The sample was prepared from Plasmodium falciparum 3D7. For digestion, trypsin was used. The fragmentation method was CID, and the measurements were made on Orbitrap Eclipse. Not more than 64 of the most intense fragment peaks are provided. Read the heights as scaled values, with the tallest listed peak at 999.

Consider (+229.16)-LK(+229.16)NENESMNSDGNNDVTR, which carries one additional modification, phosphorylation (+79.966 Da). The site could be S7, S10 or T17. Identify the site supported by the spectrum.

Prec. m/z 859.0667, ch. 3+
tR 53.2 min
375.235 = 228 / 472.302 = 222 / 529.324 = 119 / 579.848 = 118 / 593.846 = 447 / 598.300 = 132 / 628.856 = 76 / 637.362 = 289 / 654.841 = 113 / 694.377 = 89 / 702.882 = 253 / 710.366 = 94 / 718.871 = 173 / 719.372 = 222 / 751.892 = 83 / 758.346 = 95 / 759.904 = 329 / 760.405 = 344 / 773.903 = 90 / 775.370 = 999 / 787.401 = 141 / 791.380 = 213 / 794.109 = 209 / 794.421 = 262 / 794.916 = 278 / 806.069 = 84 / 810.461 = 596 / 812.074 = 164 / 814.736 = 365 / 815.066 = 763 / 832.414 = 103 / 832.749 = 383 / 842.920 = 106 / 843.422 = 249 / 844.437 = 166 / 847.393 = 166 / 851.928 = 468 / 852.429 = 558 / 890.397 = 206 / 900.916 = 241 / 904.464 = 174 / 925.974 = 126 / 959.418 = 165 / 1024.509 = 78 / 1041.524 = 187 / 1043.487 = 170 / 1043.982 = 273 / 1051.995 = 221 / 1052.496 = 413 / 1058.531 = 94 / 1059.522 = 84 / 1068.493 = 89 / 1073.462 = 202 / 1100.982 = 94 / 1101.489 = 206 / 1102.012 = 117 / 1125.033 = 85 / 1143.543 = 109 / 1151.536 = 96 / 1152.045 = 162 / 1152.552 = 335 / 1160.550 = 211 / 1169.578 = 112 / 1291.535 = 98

Placement on S10 fits b(7) 2+ at 637.362, b(8) 2+ at 702.882 and b(9) 2+ at 759.904; placement on S7 does not. The modification must be on S10, not on T17, to fit y(3) at 375.235, y(7) at 775.370 and b(11) 2+ at 900.916. site: S10 | peptide: (+229.16)-LK(+229.16)NENESMNS(+79.97)DGNNDVTR.

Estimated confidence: 99%
Assignments: {"775.370": "y(7)", "852.429": "b(11)-H3PO4 2+ iso1", "851.928": "b(11)-H3PO4 2+", "593.846": "b(6) 2+", "1052.496": "b(15)-H3PO4 2+ iso1", "760.405": "b(9) 2+ iso1", "1152.552": "b(17)-H3PO4 2+ iso1", "759.904": "b(9) 2+", "637.362": "b(7) 2+", "794.916": "b(10)-H3PO4 2+ iso1", "794.421": "b(10)-H3PO4 2+", "702.882": "b(8) 2+", "900.916": "b(11) 2+", "375.235": "y(3)", "472.302": "b(4) 2+", "1051.995": "b(15)-H3PO4 2+", "890.397": "y(8)", "1101.489": "b(15) 2+ iso1", "1073.462": "y(10)-H3PO4", "959.418": "y(9)-H3PO4", "1152.045": "b(17)-H3PO4 2+", "529.324": "b(5) 2+", "1291.535": "y(12)-H3PO4", "758.346": "y(7)-NH3", "1100.982": "b(15) 2+"}